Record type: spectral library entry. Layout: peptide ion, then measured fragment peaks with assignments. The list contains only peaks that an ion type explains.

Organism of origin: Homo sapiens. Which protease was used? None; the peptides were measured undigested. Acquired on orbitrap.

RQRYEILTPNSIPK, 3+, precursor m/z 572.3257
129.10; 251 (y1-H2O+)
130.09; 49 (y1-NH3+)
136.08; 276 (Imm-Y)
147.11; 175 (y1+)
226.16; 107 (y2-H2O+)
244.17; 401 (y2+)
716.35; 36 (b5-NH3+)
733.38; 84 (b5+)
931.55; 138 (a7+)
959.54; 145 (b7+)
1032.59; 123 (a8+)
1042.58; 185 (b8-H2O+)
1060.59; 447 (b8+)
1243.69; 122 (a10+)
1271.68; 689 (b10+)
1330.72; 999 (a11+)
1340.71; 395 (b11-H2O+)
1358.72; 727 (b11+)
Confidence: very strong, 99%

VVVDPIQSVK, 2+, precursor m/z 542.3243
129.10; 291 (y1-H2O+)
147.11; 68 (y1+)
171.15; 999 (a2+)
183.15; 109 (int PI-CO)
187.11; 49 (int SV)
199.14; 377 (b2+)
211.14; 67 (int PI)
242.15; 44 (int IQ)
312.16; 73 (int VDP)
316.19; 42 (y3-NH3+)
333.21; 115 (y3+)
339.20; 178 (int PIQ)
426.23; 88 (int PIQS)
443.26; 73 (y4-H2O+)
444.25; 56 (y4-NH3+)
454.23; 54 (int DPIQ)
461.27; 223 (y4+)
574.36; 53 (y5+)
653.40; 63 (y6-H2O+)
671.41; 888 (y6+)
786.44; 224 (y7+)
885.50; 306 (y8+)
984.57; 64 (y9+)
Confidence: very strong, 99%